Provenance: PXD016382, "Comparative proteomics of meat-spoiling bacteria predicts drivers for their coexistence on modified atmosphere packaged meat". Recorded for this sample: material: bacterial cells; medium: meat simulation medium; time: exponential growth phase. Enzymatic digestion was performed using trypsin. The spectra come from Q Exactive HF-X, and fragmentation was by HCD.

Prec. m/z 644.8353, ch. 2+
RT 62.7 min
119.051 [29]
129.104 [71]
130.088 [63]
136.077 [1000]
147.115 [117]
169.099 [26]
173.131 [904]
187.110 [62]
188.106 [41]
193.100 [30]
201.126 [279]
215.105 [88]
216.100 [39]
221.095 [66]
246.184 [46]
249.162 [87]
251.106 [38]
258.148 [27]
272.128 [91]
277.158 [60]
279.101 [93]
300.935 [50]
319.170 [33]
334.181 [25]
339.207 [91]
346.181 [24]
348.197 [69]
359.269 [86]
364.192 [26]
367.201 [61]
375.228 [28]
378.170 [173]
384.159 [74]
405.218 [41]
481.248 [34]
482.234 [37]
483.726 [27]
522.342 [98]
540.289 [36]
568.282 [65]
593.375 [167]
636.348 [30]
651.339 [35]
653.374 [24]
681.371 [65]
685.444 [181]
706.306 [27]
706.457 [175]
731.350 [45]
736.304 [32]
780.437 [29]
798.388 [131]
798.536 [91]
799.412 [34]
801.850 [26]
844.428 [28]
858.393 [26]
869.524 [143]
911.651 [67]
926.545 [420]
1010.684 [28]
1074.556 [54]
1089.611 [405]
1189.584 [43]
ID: VDYLFEFLDK 99%
Modifications: none | Calculated monoisotopic mass: 1287.6387 Da | Bond coverage: 6 of 9 | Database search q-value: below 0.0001 | Protein match: Xylose isomerase (xylA, A0AB35FZT3) | Residues: 85-94
Fragment matches:
129.104,y1-H2O
130.088,y1-NH3
136.077,immonium Y
147.115,y1
187.110,a2
215.105,b2
375.228,y3
378.170,b3
651.339,y5
1074.556,y8
1189.584,y9
Likely interfering peptide: SLYGYLAYLVK, charge 2, m/z 645.37; its peaks: b2 201.126, y2 246.184, y3 359.269, b3 364.192, y5 593.375, y6 706.457, y7 869.524, y8 926.545, y9 1089.611